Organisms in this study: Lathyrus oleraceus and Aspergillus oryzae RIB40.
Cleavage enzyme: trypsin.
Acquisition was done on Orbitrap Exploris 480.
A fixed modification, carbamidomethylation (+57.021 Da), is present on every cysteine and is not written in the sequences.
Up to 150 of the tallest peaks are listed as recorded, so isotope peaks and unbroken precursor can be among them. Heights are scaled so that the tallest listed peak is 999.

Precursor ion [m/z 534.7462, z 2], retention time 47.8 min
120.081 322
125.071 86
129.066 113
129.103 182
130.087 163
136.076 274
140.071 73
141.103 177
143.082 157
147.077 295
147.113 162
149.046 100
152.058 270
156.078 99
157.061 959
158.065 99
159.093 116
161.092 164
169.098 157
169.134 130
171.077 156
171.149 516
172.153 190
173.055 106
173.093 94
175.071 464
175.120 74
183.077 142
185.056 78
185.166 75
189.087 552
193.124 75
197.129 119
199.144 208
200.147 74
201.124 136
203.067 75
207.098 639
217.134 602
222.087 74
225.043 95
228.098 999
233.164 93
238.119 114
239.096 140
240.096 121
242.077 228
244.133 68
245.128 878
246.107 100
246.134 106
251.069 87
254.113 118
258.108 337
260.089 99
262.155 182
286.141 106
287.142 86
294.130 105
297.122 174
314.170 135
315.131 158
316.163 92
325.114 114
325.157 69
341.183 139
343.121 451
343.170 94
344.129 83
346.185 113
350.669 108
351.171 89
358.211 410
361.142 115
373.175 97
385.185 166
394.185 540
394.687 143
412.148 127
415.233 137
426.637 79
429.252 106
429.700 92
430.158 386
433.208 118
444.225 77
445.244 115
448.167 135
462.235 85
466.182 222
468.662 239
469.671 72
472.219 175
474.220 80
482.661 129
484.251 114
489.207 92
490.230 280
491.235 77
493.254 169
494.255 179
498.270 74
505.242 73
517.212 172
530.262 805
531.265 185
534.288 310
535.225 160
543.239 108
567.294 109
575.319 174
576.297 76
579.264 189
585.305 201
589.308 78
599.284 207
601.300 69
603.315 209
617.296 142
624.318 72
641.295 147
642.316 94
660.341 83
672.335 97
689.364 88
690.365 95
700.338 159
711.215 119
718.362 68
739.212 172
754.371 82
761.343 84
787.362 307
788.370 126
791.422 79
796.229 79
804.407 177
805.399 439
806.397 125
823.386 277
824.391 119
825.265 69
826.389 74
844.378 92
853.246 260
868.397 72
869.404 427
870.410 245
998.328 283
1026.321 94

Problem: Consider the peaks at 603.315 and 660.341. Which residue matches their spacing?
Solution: The spacing comes out at 57.026. That corresponds to glycine (G), residue mass 57.021.

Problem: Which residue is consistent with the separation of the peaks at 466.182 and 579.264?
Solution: Observed difference: 113.082. Matching residue: leucine or isoleucine (L/I). Residue mass: 113.084.

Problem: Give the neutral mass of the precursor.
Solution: Taking the proton mass 1.00728 off the m/z and then multiplying by 2 gives 1067.478 Da.

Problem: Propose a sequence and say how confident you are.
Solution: SSAPFLGDSTS, probability 99%

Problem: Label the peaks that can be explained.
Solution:
120.081  immonium F
147.077  a2
157.061  b2-H2O
158.065  b2-H2O 13C
175.071  b2
189.087  y2-H2O
207.098  y2
228.098  b3-H2O
242.077  int GDS-H2O
246.107  b3
260.089  int GDS
286.141  int LGD
294.130  y3
316.163  int APF
358.211  int PFL
373.175  int LGDS
415.233  int PFLG
429.252  int APFL
433.208  int FLGD
448.167  y5-H2O
462.235  a5
466.182  y5
472.219  b5-H2O
490.230  b5
491.235  b5 13C
530.262  int PFLGD
531.265  int PFLGD 13C
575.319  a6
579.264  y6
585.305  b6-H2O
603.315  b6
617.296  int PFLGDS
660.341  b7
823.386  y8
824.391  y8 13C
844.378  b9-H2O

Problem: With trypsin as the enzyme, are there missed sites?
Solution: Count: 0.